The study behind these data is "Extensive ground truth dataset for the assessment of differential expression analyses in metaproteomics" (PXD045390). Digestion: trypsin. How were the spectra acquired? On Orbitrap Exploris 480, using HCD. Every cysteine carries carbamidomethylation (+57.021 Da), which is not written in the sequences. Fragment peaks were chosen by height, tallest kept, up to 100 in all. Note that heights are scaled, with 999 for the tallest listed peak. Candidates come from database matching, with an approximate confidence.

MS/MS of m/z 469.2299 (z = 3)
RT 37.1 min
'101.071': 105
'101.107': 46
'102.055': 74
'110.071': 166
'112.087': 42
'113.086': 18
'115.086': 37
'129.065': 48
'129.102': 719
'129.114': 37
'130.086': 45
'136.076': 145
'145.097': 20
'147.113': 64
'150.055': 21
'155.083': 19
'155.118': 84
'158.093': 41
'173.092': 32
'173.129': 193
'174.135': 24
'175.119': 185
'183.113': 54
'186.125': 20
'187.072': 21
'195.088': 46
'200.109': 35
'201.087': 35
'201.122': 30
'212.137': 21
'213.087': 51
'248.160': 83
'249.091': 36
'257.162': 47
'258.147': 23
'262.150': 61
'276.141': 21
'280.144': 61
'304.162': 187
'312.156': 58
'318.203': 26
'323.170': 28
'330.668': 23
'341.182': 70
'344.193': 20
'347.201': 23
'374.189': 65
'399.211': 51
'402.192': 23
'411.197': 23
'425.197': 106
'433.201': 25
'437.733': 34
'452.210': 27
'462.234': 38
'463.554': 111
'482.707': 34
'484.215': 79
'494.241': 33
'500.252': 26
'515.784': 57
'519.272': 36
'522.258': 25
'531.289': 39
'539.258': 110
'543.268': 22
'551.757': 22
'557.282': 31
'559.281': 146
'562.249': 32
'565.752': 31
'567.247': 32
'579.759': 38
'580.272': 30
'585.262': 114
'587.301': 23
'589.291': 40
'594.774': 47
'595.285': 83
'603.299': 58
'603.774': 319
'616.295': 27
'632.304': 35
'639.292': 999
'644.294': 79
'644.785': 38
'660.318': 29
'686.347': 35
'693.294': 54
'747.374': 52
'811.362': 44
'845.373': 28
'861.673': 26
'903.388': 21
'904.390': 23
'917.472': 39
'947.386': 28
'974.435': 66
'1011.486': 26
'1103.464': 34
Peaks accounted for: {"y(1)": 175.119, "y(2)": 304.162, "y(3)": 433.201, "y(4)": 562.249, "y(5)": 693.294, "y(6)²⁺": 425.197, "y(7)²⁺": 482.707, "y(8)²⁺": 539.258, "y(9)²⁺": 603.774, "y(10)²⁺": 639.292, "b(5)": 557.282, "b(9)²⁺": 551.757, "b(10)²⁺": 616.295, "y(1)-NH3": 158.093, "y(7)-NH3": 947.386, "y(9)-H2O²⁺": 594.774, "b(2)-NH3": 183.113, "b(3)-NH3": 312.156, "a(1)": 101.107, "parent-NH3³⁺": 463.554, "immonium E": 102.055, "immonium R-NH3": 112.087, "immonium R": 129.114}
Hits:
1. KAELDRMEEER (confidence 99%)
Formula: C56H96N18O22S | Calculated mass: 1404.6667 Da | Intensity explained: 38% | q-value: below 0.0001 | Order taken from the database: none